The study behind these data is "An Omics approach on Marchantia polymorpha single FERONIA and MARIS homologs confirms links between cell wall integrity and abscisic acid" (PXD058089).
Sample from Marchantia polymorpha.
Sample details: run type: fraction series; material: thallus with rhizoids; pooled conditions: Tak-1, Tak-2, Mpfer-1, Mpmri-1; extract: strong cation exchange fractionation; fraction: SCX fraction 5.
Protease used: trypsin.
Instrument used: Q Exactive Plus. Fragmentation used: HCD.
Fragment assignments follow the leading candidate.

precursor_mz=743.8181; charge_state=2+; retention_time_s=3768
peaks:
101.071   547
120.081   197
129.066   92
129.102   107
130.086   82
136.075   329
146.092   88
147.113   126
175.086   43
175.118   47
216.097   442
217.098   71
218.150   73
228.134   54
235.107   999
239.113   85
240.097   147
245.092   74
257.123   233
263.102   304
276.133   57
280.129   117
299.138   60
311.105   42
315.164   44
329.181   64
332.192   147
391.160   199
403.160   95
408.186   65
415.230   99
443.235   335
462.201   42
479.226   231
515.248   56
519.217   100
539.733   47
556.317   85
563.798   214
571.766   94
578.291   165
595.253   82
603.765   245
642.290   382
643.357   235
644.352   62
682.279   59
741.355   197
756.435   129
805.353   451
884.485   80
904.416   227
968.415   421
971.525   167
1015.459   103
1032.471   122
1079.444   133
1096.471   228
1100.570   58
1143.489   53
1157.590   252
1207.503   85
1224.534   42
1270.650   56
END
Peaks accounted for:
m/z 101.071: Q immonium
m/z 120.081: F immonium
m/z 129.102: y1-H2O
m/z 130.086: y1-NH3
m/z 136.075: Y immonium
m/z 147.113: y1
m/z 218.150: y2
m/z 235.107: a2
m/z 245.092: b2-H2O
m/z 257.123: QQ internal
m/z 263.102: b2
m/z 276.133: FQ internal
m/z 311.105: YM(ox) internal
m/z 315.164: y3-NH3
m/z 332.192: y3
m/z 391.160: b3
m/z 415.230: y4-CH4SO
m/z 462.201: y4-NH3
m/z 479.226: y4
m/z 519.217: b4
m/z 578.291: y5-CH4SO
m/z 642.290: y5
m/z 682.279: b5
m/z 741.355: y6-CH4SO
m/z 805.353: y6
m/z 904.416: y7-CH4SO
m/z 968.415: y7
m/z 1032.471: y8-CH4SO
m/z 1079.444: y8-NH3
m/z 1096.471: y8
m/z 1207.503: y9-NH3
m/z 1224.534: y9
Rank 1: DFQQYYYM(ox)NAK
Confidence in the match: 0.99
Modified residues: oxidation on M8
Theoretical neutral mass: 1485.6235 Da
Intensity explained: 63%
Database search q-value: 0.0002
Organism: Marchantia polymorpha
Precursor neutral mass: 1485.622 Da
Residues whose order the peaks leave open: D1-F2